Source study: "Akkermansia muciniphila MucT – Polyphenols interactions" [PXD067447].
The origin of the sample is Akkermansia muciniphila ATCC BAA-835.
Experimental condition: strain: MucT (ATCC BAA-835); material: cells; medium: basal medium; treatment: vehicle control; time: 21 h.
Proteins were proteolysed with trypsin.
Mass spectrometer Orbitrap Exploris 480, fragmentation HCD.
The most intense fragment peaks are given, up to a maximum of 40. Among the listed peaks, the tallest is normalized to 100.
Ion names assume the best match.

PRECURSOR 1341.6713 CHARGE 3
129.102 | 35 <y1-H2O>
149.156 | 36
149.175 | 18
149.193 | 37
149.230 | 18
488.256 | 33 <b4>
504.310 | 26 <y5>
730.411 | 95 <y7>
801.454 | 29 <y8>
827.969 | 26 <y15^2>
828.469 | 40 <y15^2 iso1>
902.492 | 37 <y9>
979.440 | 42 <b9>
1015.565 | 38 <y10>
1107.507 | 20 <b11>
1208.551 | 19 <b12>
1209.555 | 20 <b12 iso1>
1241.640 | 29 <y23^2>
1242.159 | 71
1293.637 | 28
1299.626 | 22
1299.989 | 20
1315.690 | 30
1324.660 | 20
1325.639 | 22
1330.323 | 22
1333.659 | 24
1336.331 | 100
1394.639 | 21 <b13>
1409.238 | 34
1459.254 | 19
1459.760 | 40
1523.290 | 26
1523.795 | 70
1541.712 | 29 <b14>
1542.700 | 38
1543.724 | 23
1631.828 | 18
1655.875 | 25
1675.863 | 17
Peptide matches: {"KMEVSTSTDGATWFPLAATENMPKEWVITAPEGTKAK": 0.90}
Modifications: none | Formula: C179H280N44O57S2 | Calculated mass: 4021.9805 Da | Precursor error: +2.9 ppm | Intensity explained: 41% | Backbone bonds with an ion: 12 of 36 | Protein: Tetratricopeptide TPR_2 repeat protein (Amuc_0025, B2UL83) | Residues: 717-753